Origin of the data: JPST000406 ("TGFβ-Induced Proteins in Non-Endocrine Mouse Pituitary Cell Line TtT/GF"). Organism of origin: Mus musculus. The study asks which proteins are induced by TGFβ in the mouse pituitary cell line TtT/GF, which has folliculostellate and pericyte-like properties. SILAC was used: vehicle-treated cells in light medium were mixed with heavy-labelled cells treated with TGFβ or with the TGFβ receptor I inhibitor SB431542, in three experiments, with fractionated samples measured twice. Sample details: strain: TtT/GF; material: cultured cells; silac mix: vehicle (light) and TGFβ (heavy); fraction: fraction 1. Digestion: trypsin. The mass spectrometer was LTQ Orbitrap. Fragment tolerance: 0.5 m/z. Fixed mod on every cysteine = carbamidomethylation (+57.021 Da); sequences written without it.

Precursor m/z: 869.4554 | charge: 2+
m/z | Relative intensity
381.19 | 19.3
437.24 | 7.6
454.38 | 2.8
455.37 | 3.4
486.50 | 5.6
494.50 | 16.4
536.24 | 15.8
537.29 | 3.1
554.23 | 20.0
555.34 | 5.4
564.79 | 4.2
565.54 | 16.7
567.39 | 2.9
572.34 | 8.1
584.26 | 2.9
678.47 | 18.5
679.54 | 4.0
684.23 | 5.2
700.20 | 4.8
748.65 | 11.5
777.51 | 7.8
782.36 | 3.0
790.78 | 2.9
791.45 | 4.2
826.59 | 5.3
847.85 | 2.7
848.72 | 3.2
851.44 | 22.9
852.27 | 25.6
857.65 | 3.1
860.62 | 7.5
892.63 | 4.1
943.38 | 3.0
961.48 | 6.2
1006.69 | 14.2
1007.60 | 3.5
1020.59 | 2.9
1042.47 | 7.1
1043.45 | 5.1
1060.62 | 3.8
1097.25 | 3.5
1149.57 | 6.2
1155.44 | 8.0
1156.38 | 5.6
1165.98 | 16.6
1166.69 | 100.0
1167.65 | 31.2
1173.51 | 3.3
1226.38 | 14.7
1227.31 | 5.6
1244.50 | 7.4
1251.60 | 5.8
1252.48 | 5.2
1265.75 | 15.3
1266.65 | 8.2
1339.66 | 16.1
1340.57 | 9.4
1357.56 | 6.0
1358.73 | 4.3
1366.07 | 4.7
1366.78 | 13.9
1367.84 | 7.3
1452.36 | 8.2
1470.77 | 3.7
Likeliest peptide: ELETVCNDVLALLDK(+6.02)
Chance of being right: 99%
PTMs: a heavy SILAC label on K15 | Calculated mass: 1736.8962 Da | Bonds covered: 12 of 14 | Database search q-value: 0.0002 | Protein match: 14-3-3 protein eta (Ywhah, P68510) | Location: 92-106 | Protein's organism: Mus musculus
Peak annotations:
* 381.19 = y3
* 455.37 = b4-H2O
* 494.50 = y4
* 554.23 = b5-H2O
* 565.54 = y5
* 572.34 = b5
* 678.47 = y6
* 679.54 = y6 iso1
* 748.65 = y13++
* 777.51 = y7
* 860.62 = parent-H2O++
* 892.63 = y8
* 943.38 = b8-H2O
* 961.48 = b8
* 1006.69 = y9
* 1007.60 = y9 iso1
* 1042.47 = b9-H2O
* 1060.62 = b9
* 1149.57 = y10-NH3
* 1166.69 = y10
* 1167.65 = y10 iso1
* 1173.51 = b10
* 1244.50 = b11
* 1265.75 = y11
* 1266.65 = y11 iso1
* 1339.66 = b12-H2O
* 1340.57 = b12-H2O iso1
* 1366.78 = y12
* 1367.84 = y12 iso1
* 1470.77 = b13